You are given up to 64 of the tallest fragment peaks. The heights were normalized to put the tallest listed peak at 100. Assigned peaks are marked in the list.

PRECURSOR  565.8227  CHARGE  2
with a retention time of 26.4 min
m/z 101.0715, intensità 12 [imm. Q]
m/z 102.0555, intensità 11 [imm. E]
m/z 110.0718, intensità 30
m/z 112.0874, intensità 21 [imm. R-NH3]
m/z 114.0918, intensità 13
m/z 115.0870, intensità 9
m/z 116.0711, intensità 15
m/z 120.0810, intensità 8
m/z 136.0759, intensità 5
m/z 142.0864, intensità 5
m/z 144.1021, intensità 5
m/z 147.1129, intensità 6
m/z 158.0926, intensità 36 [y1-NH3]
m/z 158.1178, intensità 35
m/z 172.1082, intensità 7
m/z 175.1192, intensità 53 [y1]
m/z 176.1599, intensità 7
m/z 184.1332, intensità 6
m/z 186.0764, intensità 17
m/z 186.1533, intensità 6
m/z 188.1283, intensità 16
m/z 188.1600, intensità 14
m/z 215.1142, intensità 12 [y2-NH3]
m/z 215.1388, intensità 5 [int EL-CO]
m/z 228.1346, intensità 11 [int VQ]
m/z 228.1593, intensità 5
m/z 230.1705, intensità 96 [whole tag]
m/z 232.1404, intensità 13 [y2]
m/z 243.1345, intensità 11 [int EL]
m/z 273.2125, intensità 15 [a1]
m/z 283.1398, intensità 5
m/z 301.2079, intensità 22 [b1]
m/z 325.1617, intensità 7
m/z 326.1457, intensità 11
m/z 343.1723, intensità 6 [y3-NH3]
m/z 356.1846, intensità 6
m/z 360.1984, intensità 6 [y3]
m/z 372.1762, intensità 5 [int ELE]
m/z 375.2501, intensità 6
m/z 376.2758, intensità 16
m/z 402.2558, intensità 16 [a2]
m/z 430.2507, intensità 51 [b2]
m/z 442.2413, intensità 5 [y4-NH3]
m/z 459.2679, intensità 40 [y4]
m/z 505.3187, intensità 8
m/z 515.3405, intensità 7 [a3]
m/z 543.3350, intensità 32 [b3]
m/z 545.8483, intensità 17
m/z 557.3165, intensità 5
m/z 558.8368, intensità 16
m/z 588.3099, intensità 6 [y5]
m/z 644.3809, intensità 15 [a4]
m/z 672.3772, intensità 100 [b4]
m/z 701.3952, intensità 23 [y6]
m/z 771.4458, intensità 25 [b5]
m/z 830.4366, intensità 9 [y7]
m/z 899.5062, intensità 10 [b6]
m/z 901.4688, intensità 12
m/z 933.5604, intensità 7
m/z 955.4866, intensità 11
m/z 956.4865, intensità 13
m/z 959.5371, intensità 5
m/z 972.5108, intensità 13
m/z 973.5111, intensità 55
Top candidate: [TMT6plex]-AELEVQGR
Confidence: near certain, 99%
Not ruled out: -
Mods: a TMT 6/10/11-plex tag on the N-terminus
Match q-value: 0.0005
Protein: Three-prime repair exonuclease 1 (Trex1, Q91XB0)
Taxon: Mus musculus
Order not shown by the fragments: none

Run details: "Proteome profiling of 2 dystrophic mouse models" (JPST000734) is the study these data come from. Organism(s): Mus musculus. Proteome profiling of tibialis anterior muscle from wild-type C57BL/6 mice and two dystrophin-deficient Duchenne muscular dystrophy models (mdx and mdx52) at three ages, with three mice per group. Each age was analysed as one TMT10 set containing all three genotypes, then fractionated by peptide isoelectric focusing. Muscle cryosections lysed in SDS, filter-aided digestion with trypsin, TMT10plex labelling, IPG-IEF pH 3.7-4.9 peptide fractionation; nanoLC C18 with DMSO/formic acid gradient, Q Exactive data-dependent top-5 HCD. Recorded for this sample: strain: C57BL/6 background; material: tibialis anterior muscle; health: mixed: healthy and Duchenne muscular dystrophy models; multiplexed genotypes: wild type, mdx, mdx52 (3 mice each); fraction: IEF fraction 45. Proteins were cut into peptides with trypsin. Run on Q Exactive, fragmented with HCD.